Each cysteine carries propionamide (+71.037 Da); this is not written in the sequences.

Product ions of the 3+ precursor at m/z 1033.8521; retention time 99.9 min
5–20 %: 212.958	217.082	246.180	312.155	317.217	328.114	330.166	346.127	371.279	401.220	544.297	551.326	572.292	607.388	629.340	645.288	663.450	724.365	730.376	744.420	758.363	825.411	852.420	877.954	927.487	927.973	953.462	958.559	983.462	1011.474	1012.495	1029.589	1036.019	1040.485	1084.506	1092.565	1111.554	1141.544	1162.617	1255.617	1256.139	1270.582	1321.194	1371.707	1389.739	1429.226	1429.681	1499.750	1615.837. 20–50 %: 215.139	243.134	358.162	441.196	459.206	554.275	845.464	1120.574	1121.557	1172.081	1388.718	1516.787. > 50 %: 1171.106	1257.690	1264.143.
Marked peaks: y2 +VK 246.180, y3 +A 317.217, y7 744.420, y8 +T 845.464, y9 +I 958.559, y10 +A 1029.589, y12 +PM 1257.690, y12++ 629.340, y13 +M 1388.718, y14 +Q 1516.787, y15 +V 1615.837, y17++ +TH 927.487, y21++ 1120.574, y22++ +T 1171.106, y23++ +W 1264.143, b2 +LE 243.134, b3 +D 358.162, b4 +T 459.206, b5 +L 572.292, b6 +W 758.363, y13-NH3 1371.707, y14-NH3 1499.750, y21-H2O++ 1111.554, y23-NH3++ 1255.617, b4-H2O 441.196, b5-H2O 554.275, a2 215.139, a3 330.166, a5 544.297, a6 730.376, DT internal 217.082, EDT-H2O internal 328.114, EDT internal 346.127, TLW internal 401.220
Best hit: LEDTLWTGLTDTHVQMPMAITAENLAVK via the M+1 peak (strong, 90%)
Modified residues: none
Matched intensity: 67%
Bond coverage: 17 of 27
Organism: Bos taurus
Neutral mass: 3098.534 Da (M+1 peak)
Order not shown by the fragments: L1-E2, G8-D11, T12-H13, P17-M18, A22-L25, V27-K28

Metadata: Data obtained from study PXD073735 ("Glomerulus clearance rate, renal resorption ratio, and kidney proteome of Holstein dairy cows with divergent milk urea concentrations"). organism=Bos taurus. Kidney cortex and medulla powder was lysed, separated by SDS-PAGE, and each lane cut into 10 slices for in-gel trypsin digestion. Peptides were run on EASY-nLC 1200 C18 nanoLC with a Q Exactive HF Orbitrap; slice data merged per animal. Conditions of this sample: strain: German Holstein; material: kidney cortex and medulla; medium: total mixed ration, 15% crude protein. Proteins were subjected to digestion with trypsin. Tandem mass spectra were obtained on Q Exactive HF.